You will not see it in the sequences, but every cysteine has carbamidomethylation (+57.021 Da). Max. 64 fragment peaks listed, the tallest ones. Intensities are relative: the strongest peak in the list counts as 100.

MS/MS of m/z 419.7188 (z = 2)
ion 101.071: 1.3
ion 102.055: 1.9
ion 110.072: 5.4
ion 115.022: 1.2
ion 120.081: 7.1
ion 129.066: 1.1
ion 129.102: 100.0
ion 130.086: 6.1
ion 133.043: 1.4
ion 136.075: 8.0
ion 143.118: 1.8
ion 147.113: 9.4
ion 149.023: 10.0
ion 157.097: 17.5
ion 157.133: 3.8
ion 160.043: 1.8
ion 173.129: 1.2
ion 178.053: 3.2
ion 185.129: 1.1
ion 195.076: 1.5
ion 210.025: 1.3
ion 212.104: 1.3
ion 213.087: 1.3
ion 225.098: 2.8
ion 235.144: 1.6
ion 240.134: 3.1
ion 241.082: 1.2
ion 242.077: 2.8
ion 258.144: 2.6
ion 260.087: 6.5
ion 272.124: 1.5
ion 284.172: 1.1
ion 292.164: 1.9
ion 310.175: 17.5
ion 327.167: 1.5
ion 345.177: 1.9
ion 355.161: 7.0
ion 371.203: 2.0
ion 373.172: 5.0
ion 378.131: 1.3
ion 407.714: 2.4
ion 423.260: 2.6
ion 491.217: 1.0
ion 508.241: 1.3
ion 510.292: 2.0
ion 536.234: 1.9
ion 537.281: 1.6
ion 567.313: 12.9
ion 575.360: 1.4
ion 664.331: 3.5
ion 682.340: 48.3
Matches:
- GVDGSLYK 99%
PTMs: none
Mass error: -0.2 ppm
Intensity explained: 76%
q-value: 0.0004
Organism: Homo sapiens
Residues whose order the peaks leave open: G1-V2
Marked peaks: {"147.113": "y1", "310.175": "y2", "423.260": "y3", "510.292": "y4", "567.313": "y5", "682.340": "y6", "157.097": "b2", "272.124": "b3", "130.086": "y1-NH3", "292.164": "y2-H2O", "664.331": "y6-H2O", "129.102": "a2", "240.134": "internal GSL-H2O", "242.077": "internal DGS-H2O", "258.144": "internal GSL", "260.087": "internal DGS", "373.172": "internal DGSL", "136.075": "Imm-Y"}

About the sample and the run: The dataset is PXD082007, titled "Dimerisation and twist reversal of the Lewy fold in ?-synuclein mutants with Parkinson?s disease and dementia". The analysed material came from Homo sapiens. Conditions of this sample: material: brain; extract: sarkosyl-insoluble fraction; method: label-free LC-MS/MS, Q Exactive Plus. Digestion enzyme: trypsin. Frag. method: HCD.